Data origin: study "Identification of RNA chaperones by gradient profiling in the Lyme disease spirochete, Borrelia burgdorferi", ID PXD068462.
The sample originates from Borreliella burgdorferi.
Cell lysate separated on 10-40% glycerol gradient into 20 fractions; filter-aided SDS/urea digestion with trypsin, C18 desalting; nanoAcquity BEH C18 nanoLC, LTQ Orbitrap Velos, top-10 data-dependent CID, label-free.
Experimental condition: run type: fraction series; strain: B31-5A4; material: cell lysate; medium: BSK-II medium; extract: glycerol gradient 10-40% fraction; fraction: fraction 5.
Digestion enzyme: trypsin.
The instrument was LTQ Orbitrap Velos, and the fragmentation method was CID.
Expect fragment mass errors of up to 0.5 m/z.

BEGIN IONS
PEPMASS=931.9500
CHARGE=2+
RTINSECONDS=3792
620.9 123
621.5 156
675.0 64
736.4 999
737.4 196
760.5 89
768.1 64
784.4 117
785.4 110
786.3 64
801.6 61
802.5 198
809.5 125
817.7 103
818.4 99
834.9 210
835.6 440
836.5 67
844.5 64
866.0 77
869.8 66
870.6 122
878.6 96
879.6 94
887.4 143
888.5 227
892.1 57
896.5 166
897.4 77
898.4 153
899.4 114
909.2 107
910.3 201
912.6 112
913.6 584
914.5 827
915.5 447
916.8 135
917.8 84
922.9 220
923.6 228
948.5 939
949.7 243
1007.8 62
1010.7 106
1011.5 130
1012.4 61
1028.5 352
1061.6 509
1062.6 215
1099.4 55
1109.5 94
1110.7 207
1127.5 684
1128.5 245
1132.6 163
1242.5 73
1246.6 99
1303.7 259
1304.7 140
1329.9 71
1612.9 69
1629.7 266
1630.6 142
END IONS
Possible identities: {"DIDSEGNALLVDSSNVSK": "near certain"}
Modified residues: none | Elemental formula: C76H127N21O33 | Matched intensity: 59% | Bond coverage: 11 of 17 | Species: Borreliella burgdorferi | Order not fixed by the main ion series: D1-D3, S4-E5, S14-V16, S17-K18
Peak assignments: y6 at 621.5, y7 at 736.4, y7 isotope at 737.4, y15++ at 760.5, b8-H2O at 784.4, b8 at 802.5, y8 at 835.6, y8 isotope at 836.5, b9-NH3 at 898.4, parent-H2O++ at 922.9, y9 at 948.5, y9 isotope at 949.7, b10-NH3 at 1011.5, b10-NH3 isotope at 1012.4, b10 at 1028.5, y10 at 1061.6, y10 isotope at 1062.6, b11-H2O at 1109.5, b11-NH3 at 1110.7, b11 at 1127.5, b11 isotope at 1128.5, y11 at 1132.6, b12 at 1242.5, y12 at 1246.6, y13 at 1303.7, y13 isotope at 1304.7, b13 at 1329.9, b16-NH3 at 1612.9, b16 at 1629.7, b16 isotope at 1630.6